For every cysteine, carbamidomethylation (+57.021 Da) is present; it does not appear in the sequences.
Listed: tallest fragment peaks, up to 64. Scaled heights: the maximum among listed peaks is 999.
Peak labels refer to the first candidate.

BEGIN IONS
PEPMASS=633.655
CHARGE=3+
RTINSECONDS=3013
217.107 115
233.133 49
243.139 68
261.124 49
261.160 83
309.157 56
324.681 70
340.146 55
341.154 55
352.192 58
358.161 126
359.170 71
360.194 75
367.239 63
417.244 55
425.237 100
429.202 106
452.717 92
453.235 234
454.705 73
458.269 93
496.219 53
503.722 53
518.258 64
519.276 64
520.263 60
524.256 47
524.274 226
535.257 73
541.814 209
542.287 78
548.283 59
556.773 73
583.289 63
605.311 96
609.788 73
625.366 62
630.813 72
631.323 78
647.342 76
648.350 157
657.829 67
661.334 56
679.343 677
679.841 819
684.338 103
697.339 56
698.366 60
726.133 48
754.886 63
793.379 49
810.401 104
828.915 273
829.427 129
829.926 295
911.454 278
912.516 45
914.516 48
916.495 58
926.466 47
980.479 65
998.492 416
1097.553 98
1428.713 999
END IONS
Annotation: 647.342 y(6) | 810.401 y(7) +Y | 911.454 y(8) +T | 998.492 y(9) +S | 1097.553 y(10) +V | 630.813 y(11)++ +Y | 679.343 y(12)++ +P | 1428.713 y(13) +A | 828.915 y(15)++ +DL | 358.161 b(3) +ELD | 542.287 b(5) +LA | 793.379 y(7)-NH3 | 980.479 y(9)-H2O | 340.146 b(3)-H2O | 453.235 b(4)-H2O | 524.274 b(5)-H2O | 261.124 internal-PY | 360.194 internal-PYV | 679.841 y(12)++ isotope
Top candidate: ELDLAPYVSTYGADRTK, probability 99%
Modified residues: none
Matched intensity: 57%
Bond coverage: 10 of 16
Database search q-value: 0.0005
Source protein: Uncharacterized protein (CHLRE_02g077200v5, A0A2K3E093)
Location: 102-118
Organism: Chlamydomonas reinhardtii
Neutral mass: 1897.943 Da
Residues whose order the peaks leave open: E1-L2, G12-K17

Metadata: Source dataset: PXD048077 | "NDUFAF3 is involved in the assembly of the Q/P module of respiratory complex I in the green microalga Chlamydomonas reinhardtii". Source organism: Chlamydomonas reinhardtii. Experimental condition: material: purified mitochondria; extract: immunoprecipitation eluate. The protease used was trypsin. The mass spectrometer used for acquisition was Q Exactive.